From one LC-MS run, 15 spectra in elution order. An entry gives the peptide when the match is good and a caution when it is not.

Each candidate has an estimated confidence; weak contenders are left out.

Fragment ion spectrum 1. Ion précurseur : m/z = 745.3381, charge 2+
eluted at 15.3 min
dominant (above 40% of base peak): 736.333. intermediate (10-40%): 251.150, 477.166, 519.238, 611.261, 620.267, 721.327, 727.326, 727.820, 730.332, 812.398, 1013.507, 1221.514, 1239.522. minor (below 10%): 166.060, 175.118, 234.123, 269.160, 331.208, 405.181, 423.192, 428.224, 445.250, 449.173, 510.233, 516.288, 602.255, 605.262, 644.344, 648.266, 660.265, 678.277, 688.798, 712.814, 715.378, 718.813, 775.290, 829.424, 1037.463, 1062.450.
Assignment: IHSDPSNAQANGVR plus an aluminium ion in place of three protons (+23.958 Da), site not determined
Confidence: 90%
Close rivals: none close
Organism: Rhodotorula toruloides
Fragment assignments: {"175.118": "y1", "331.208": "y3", "445.250": "y4", "516.288": "y5", "644.344": "y6", "715.378": "y7", "829.424": "y8", "1013.507": "y10", "1239.522": "y12", "620.267": "y12^2+", "688.798": "y13^2+", "251.150": "b2", "477.166": "b4", "775.290": "b7", "428.224": "y4-NH3", "812.398": "y8-NH3", "1221.514": "y12-H2O", "611.261": "y12-H2O^2+", "449.173": "a4", "736.333": "prec-H2O^2+"}

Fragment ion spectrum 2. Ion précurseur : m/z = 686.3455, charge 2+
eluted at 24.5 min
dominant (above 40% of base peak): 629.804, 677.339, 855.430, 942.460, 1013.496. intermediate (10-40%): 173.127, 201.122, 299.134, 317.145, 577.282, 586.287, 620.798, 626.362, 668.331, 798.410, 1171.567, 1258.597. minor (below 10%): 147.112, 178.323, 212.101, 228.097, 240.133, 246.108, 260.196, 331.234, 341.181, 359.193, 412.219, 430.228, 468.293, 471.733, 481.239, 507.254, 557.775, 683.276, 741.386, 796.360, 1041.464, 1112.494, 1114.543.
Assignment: ISGTASGGDSAHALK
Confidence: 99%
Close rivals: none close
Error: -1.9 ppm
Order taken from the database: S10-A11
Fragment assignments: {"147.112": "y1", "260.196": "y2", "331.234": "y3", "468.293": "y4", "626.362": "y6", "741.386": "y7", "798.410": "y8", "855.430": "y9", "942.460": "y10", "471.733": "y10^2+", "1013.496": "y11", "507.254": "y11^2+", "1114.543": "y12", "557.775": "y12^2+", "1171.567": "y13", "586.287": "y13^2+", "1258.597": "y14", "629.804": "y14^2+", "201.122": "b2", "359.193": "b4", "430.228": "b5", "1041.464": "b12", "1112.494": "b13", "577.282": "y13-H2O^2+", "620.798": "y14-H2O^2+", "240.133": "b3-H2O", "341.181": "b4-H2O", "412.219": "b5-H2O", "173.127": "a2", "677.339": "prec-H2O^2+", "228.097": "int(SGT-H2O)", "246.108": "int(SGT)", "317.145": "int(SGTA)"}

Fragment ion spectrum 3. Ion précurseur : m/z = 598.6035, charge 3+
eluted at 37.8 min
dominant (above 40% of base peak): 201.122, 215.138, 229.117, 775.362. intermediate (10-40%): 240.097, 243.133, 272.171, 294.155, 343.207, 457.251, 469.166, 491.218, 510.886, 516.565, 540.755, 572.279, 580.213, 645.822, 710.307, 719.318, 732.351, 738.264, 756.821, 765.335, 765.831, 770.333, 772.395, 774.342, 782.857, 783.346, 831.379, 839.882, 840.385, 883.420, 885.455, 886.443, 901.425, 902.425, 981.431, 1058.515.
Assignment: no peptide assigned

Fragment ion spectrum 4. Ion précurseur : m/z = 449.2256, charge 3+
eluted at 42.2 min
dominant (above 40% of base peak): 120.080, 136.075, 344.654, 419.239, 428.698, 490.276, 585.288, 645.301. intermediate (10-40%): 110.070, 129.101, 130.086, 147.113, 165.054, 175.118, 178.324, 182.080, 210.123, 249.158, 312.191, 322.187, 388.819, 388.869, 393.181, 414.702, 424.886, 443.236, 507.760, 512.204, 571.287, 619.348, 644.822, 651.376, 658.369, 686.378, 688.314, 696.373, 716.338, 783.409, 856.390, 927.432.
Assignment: GFTERD[-18.0106]PAAPFR
Confidence: 30%
Close rivals: GFT[-18.0106]ERDPAAPFR (30%); GFTE[-18.0106]RDPAAPFR (25%)
Positional isomers that this scan does not fully resolve.
Fragment assignments, taking the likeliest candidate: {"175.118": "y1", "322.187": "y2", "419.239": "y3", "210.123": "y3^2+", "490.276": "y4", "658.369": "y6", "571.287": "y10^2+", "644.822": "y11^2+", "344.654": "b6^2+", "393.181": "b7^2+", "856.390": "b8", "428.698": "b8^2+", "927.432": "b9", "120.080": "imm F"}

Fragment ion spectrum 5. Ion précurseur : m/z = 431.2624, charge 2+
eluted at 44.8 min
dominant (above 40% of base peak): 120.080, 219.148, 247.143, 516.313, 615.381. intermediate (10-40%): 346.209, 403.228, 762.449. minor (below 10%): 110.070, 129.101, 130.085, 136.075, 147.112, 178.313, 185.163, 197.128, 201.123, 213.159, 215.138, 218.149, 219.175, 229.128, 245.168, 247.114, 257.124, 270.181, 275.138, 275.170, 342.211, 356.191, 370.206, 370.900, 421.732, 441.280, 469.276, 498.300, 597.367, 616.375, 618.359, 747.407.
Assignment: VFVIGAGAK
Confidence: 99%
Close rivals: none close
Error: -2.0 ppm
Order taken from the database: none
Fragment assignments: {"147.112": "y1", "218.149": "y2", "275.170": "y3", "403.228": "y5", "615.381": "y7", "762.449": "y8", "247.143": "b2", "346.209": "b3", "516.313": "b5", "129.101": "y1-H2O", "130.085": "y1-NH3", "201.123": "y2-NH3", "441.280": "b4-H2O", "498.300": "b5-H2O", "219.148": "a2", "185.163": "int(VI-CO)", "213.159": "int(VI)", "257.124": "int(GAGA)", "270.181": "int(VIG)", "120.080": "imm F"}

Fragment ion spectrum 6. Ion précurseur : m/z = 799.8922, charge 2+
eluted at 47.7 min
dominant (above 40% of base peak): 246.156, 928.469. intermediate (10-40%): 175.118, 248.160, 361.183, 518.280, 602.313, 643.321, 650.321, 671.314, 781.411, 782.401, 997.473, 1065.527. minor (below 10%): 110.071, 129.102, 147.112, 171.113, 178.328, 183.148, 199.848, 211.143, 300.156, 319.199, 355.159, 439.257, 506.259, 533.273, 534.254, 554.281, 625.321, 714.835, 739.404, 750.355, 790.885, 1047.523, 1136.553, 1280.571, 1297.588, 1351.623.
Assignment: VAEYAHPTQPGEATK
Confidence: 99%
Close rivals: none close
Error: -2.4 ppm
Organism: Rhodotorula toruloides
Order taken from the database: P7-Q9, P10-E12
Fragment assignments: {"147.112": "y1", "248.160": "y2", "319.199": "y3", "602.313": "y6", "928.469": "y9", "1065.527": "y10", "533.273": "y10^2+", "1136.553": "y11", "650.321": "y12^2+", "714.835": "y13^2+", "750.355": "y14^2+", "171.113": "b2", "300.156": "b3", "534.254": "b5", "671.314": "b6", "997.473": "b9", "1280.571": "b12", "1351.623": "b13", "129.102": "y1-H2O", "1047.523": "y10-H2O", "506.259": "a5", "643.321": "a6", "790.885": "prec-H2O^2+", "355.159": "int(PGEA)", "110.071": "imm H"}

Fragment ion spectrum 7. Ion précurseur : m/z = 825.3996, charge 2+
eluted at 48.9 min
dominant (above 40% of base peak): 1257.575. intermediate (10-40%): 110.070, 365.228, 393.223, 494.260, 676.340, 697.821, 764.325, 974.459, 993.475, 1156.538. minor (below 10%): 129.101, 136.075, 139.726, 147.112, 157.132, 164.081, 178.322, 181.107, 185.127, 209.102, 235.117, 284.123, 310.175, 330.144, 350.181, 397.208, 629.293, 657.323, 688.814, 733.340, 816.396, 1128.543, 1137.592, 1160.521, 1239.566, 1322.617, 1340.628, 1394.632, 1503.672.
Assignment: AIAHPGEPGYYPSYK
Confidence: 99%
Close rivals: none close
Error: -2.4 ppm
Order taken from the database: A1-I2, G6-E7, P8-Y10
Fragment assignments: {"147.112": "y1", "310.175": "y2", "397.208": "y3", "494.260": "y4", "657.323": "y5", "974.459": "y8", "1160.521": "y10", "1257.575": "y11", "629.293": "y11^2+", "1394.632": "y12", "697.821": "y12^2+", "733.340": "y13^2+", "185.127": "b2", "393.223": "b4", "676.340": "b7", "993.475": "b10", "1156.538": "b11", "1340.628": "b13", "1503.672": "b14", "129.101": "y1-H2O", "1239.566": "y11-H2O", "688.814": "y12-H2O^2+", "1322.617": "b13-H2O", "157.132": "a2", "365.228": "a4", "1128.543": "a11", "816.396": "prec-H2O^2+", "181.107": "int(AH-CO)", "209.102": "int(AH)", "235.117": "int(HP)", "284.123": "int(PGE)", "110.070": "imm H", "136.075": "imm Y"}

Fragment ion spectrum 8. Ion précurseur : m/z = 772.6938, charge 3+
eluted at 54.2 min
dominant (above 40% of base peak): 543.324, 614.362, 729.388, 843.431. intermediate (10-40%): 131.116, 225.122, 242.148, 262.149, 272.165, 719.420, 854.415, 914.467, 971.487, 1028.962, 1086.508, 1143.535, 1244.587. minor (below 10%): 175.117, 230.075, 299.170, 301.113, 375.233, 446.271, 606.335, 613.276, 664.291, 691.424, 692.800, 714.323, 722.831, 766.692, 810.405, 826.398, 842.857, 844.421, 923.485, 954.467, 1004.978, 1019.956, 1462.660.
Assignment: LQGLGHLC[+47.9847]AMTGDGANDAPALSR
Confidence: 85%
Close rivals: none close
Error: -1.7 ppm
Order taken from the database: L1-Q2, L4-H6, C8-M10
Fragment assignments: {"175.117": "y1", "262.149": "y2", "375.233": "y3", "446.271": "y4", "543.324": "y5", "272.165": "y5^2+", "614.362": "y6", "729.388": "y7", "843.431": "y8", "914.467": "y9", "971.487": "y10", "1086.508": "y11", "1143.535": "y12", "1244.587": "y13", "242.148": "b2", "299.170": "b3", "606.335": "b6", "719.420": "b7", "826.398": "y8-NH3", "954.467": "y10-NH3", "1028.962": "y21-H2O^2+", "225.122": "b2-NH3", "664.291": "b13-H2O^2+", "692.800": "b14-H2O^2+", "842.857": "b17-H2O^2+", "691.424": "a7", "766.692": "prec-H2O^3+", "230.075": "int(ND)", "301.113": "int(AND)"}

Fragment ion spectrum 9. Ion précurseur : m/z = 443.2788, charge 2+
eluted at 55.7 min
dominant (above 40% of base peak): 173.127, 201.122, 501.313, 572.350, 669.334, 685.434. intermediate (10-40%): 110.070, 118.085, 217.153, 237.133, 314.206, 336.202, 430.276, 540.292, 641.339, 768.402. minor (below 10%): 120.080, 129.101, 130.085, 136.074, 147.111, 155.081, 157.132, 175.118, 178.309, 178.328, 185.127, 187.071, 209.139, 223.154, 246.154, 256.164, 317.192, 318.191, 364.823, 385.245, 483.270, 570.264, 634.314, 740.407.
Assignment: SLIAAIAAR
Confidence: 99%
Close rivals: none close
Error: -1.5 ppm
Order taken from the database: S1-L2
Fragment assignments: {"175.118": "y1", "246.154": "y2", "317.192": "y3", "430.276": "y4", "501.313": "y5", "572.350": "y6", "685.434": "y7", "201.122": "b2", "314.206": "b3", "385.245": "b4", "173.127": "a2", "157.132": "int(IA-CO)", "185.127": "int(IA)", "256.164": "int(IAA)"}

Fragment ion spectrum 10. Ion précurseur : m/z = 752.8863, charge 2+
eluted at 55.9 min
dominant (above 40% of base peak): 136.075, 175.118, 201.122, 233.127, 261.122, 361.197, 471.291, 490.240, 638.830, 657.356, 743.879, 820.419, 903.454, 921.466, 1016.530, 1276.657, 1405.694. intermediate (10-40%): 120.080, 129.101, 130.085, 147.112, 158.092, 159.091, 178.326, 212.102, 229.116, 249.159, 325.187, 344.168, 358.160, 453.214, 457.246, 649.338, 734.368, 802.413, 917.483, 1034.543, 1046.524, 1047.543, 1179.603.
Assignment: no confident match

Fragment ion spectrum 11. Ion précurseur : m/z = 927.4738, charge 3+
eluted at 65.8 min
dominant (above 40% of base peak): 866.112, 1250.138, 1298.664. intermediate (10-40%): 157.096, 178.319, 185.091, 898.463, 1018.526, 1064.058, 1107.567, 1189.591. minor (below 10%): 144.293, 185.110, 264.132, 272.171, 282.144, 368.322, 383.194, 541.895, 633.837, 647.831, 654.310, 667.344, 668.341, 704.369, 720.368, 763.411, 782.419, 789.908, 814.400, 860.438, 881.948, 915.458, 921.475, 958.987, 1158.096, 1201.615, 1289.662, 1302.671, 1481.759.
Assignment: SPPPSTSPLPH[+15.9949]VGAHLGNPGTASSFVPR
Confidence: 55%
Close rivals: SPPPSTSPLP[+15.9949]HVGAHLGNPGTASSFVPR (10%); SPPPSTSPLPHVGAH[+15.9949]LGNPGTASSFVPR (5%)
Positional isomers that this scan does not fully resolve.
Fragment assignments, taking the likeliest candidate: {"272.171": "y2", "763.411": "y7", "921.475": "y9", "1018.526": "y10", "1189.591": "y12", "1302.671": "y13", "720.368": "y14^2+", "1064.058": "y21^2+", "1107.567": "y22^2+", "1158.096": "y23^2+", "1201.615": "y24^2+", "1250.138": "y25^2+", "1298.664": "y26^2+", "866.112": "y26^3+", "898.463": "y27^3+", "185.091": "b2", "282.144": "b3", "654.310": "b7", "881.948": "b18^2+", "958.987": "b20^2+", "1289.662": "y26-H2O^2+", "264.132": "b3-H2O", "157.096": "a2", "383.194": "int(PPST)"}

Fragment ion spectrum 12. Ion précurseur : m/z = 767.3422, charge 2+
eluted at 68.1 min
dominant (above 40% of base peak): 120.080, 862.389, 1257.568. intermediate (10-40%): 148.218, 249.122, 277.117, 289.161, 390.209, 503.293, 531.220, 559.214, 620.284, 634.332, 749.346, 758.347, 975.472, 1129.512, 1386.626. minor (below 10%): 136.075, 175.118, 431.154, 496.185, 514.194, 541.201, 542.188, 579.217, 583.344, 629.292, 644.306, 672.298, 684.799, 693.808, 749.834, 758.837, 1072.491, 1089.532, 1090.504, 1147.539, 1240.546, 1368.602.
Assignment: FEQGN[-17.0265]LC[+125.0477]MLTGGR
Confidence: 70%
Close rivals: none close
Fragment assignments: {"175.118": "y1", "289.161": "y3", "390.209": "y4", "503.293": "y5", "634.332": "y6", "862.389": "y7", "975.472": "y8", "1072.491": "y9", "1129.512": "y10", "1257.568": "y11", "629.292": "y11^2+", "1386.626": "y12", "693.808": "y12^2+", "277.117": "b2", "559.214": "b5", "672.298": "b6", "1240.546": "y11-NH3", "620.284": "y11-H2O^2+", "1368.602": "y12-H2O", "684.799": "y12-H2O^2+", "541.201": "b5-H2O", "542.188": "b5-NH3", "249.122": "a2", "531.220": "a5", "644.306": "a6", "758.837": "prec-NH3^2+", "496.185": "int(GN[-17.0265]LC[+125.0477])", "120.080": "imm F"}

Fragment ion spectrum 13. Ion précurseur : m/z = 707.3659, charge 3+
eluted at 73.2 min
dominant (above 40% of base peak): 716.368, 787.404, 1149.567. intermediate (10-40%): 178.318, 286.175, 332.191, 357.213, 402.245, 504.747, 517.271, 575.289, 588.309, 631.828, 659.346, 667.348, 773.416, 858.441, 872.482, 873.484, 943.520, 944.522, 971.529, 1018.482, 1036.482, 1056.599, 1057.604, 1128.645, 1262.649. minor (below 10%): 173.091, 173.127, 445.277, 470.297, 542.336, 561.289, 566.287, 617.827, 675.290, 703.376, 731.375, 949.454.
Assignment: SLDWHPNSVLLAAGAADGVAR
Confidence: 90%
Close rivals: none close
Error: -2.4 ppm
Order taken from the database: S1-V9, G18-R21
Fragment assignments: {"402.245": "y4", "517.271": "y5", "588.309": "y6", "659.346": "y7", "716.368": "y8", "787.404": "y9", "858.441": "y10", "971.529": "y11", "1036.482": "b9", "1149.567": "b10", "575.289": "b10^2+", "1262.649": "b11", "631.828": "b11^2+", "667.348": "b12^2+", "731.375": "b14^2+", "566.287": "b10-H2O^2+", "173.127": "a2"}

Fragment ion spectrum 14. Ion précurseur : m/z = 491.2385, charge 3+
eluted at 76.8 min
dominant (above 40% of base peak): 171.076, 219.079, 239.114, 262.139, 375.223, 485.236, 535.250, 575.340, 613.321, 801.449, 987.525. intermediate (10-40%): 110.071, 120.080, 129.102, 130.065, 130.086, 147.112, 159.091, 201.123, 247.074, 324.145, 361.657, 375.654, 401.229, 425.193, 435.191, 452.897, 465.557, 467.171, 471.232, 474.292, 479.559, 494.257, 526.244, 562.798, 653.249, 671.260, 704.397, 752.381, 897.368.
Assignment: not identified

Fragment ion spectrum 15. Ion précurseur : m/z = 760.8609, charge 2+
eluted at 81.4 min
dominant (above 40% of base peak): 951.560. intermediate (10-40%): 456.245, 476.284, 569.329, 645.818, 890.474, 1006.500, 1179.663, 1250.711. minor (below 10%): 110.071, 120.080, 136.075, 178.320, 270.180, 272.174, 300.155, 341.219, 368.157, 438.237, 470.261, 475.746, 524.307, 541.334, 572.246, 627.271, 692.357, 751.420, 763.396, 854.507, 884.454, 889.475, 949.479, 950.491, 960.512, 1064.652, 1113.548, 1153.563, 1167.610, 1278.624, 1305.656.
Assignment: TEHFGWAPETFAK
Confidence: 99%
Close rivals: none close
Error: -1.5 ppm
Order taken from the database: T1-E2, P8-K13
Fragment assignments: {"692.357": "y6", "763.396": "y7", "949.479": "y8", "1006.500": "y9", "1153.563": "y10", "645.818": "y11^2+", "368.157": "b3", "572.246": "b5", "110.071": "imm H", "120.080": "imm F"}

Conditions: The study's record names Yarrowia lipolytica and Rhodotorula toruloides. The sample: strain: IFO0880; material: cells; method: label-free data-dependent acquisition, Orbitrap Fusion Lumos. Protein digestion was performed with trypsin. Precursor fragmentation: HCD.